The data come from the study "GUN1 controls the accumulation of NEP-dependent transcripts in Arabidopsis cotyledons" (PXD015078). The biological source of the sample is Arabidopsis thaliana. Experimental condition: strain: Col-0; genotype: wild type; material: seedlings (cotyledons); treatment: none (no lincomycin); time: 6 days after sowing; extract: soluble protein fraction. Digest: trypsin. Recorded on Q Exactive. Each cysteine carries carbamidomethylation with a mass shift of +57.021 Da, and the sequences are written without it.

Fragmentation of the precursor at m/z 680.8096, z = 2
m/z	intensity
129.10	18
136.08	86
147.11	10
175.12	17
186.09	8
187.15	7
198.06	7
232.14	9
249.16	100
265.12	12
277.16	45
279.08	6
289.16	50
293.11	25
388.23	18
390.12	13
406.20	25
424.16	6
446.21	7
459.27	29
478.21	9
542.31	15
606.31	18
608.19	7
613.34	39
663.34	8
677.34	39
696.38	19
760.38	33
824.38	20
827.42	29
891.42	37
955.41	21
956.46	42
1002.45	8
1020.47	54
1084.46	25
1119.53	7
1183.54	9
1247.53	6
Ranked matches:
1. IYEMM[+15.9949]AM[+15.9949]AVGGR (confident, 98%)
Chemical formula: C56H93N15O18S3
Theoretical neutral mass: 1359.5985 Da
Matched intensity: 79%
Backbone bonds with an ion: 11 of 11
Precursor neutral mass: 1359.605 Da
Fragment matches: 249.16 is a2, 136.08 is Imm-Y, 1020.47 is y10-64, 289.16 is y3, 277.16 is b2, 613.34 is y7-64, 677.34 is y7, 891.42 is y9-64, 760.38 is y8-64, 459.27 is y5, 1084.46 is y10, 406.20 is b3, 293.11 is YE internal, 955.41 is y9, 824.38 is y8, 388.23 is y4, 606.31 is y6, 175.12 is y1, 265.12 is YE-28 internal, 1183.54 is y11-64, 478.21 is y9^2, 232.14 is y2, 446.21 is y9-64^2, 424.16 is YEM internal, 279.08 is MM[+15.9949] internal, 1247.53 is y11